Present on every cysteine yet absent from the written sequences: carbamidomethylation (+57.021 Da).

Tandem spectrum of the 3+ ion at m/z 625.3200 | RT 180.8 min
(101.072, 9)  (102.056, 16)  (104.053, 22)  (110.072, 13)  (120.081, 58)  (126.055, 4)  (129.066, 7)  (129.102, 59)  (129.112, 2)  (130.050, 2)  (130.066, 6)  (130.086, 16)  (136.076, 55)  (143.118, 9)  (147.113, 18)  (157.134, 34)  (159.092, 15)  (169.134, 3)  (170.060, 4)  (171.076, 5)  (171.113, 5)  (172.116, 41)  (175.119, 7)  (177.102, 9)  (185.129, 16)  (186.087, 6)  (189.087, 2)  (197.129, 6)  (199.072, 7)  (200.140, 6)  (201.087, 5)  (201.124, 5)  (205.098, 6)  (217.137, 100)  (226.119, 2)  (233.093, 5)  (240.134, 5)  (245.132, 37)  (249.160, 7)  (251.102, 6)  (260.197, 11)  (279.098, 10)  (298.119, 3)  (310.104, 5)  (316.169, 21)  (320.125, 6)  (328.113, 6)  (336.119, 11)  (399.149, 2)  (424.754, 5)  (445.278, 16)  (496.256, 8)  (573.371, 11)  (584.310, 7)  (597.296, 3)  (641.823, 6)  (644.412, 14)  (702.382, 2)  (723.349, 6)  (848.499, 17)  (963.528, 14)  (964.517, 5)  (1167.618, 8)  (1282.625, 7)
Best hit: MLAIYDGFDGFAKGQIK (prob. 0.99)
PTMs: none; Monoisotopic mass: 1872.9444 Da; Precursor error: -3.3 ppm; Explained intensity: 74%; Backbone bonds with an ion: 12 of 16; From protein: ATP-dependent 6-phosphofructokinase, platelet type (PFKP, Q01813); Location: 443-459; Species: Homo sapiens; Neutral mass: 1872.938 Da; Residues whose order the peaks leave open: M1-L2, G7-F8, G10-F11, G14-Q15
Fragment ions: 101.072 imm Q, 104.053 imm M, 120.081 imm F, 129.102 y1-H2O+, 130.086 y1-NH3+, 136.076 imm Y, 147.113 y1+, 157.134 internal LA-CO, 177.102 internal GF-CO, 185.129 internal LA, 186.087 internal GQ, 200.140 internal AK, 205.098 internal GF, 217.137 a2+, 245.132 b2+, 251.102 internal YD-CO, 260.197 y2+, 279.098 internal YD, 316.169 b3+, 320.125 internal DGF, 336.119 internal YDG, 424.754 y8++, 445.278 y4+, 573.371 y5+, 584.310 y11++, 641.823 y12++, 644.412 y6+, 723.349 y13++, 848.499 y8+, 963.528 y9+, 1167.618 y11+, 1282.625 y12+

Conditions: Species of origin: Homo sapiens. Experimental condition: material: peripheral blood mononuclear cells; treatment: inflammatory stimulation; extract: cytoplasmic protein fraction; method: Q Exactive, shotgun LC-MS/MS. The proteins were cleaved with trypsin. Fragmented by HCD.